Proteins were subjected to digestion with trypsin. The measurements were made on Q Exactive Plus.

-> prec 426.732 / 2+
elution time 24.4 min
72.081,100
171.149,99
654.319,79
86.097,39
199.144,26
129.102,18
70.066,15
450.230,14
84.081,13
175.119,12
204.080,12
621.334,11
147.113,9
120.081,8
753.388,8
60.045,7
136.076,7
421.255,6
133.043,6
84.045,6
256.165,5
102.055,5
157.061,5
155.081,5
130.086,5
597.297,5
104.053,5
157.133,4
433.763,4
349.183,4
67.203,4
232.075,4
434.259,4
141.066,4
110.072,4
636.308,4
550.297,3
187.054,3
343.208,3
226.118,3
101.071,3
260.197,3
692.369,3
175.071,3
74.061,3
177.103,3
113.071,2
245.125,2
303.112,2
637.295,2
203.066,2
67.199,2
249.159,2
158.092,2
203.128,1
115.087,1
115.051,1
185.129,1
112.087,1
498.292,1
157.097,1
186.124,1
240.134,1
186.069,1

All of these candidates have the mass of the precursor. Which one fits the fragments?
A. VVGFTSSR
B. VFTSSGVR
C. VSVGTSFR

The peptide is VVGFTSSR (A). Count the b and y ions that match: 8 for A, 2 for B and 2 for C.

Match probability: 0.99
Annotated peaks:
- 175.119: y1
- 349.183: y3
- 450.230: y4
- 597.297: y5
- 654.319: y6
- 753.388: y7
- 199.144: b2
- 256.165: b3
- 158.092: y1-NH3
- 245.125: y2-NH3
- 636.308: y6-H2O
- 637.295: y6-NH3
- 171.149: a2
- 129.102: int(VG-CO)
- 157.061: int(SS-H2O)
- 157.097: int(VG)
- 175.071: int(SS)
- 60.045: immonium S
- 72.081: immonium V
- 74.061: immonium T
- 112.087: immonium R-NH3
- 120.081: immonium F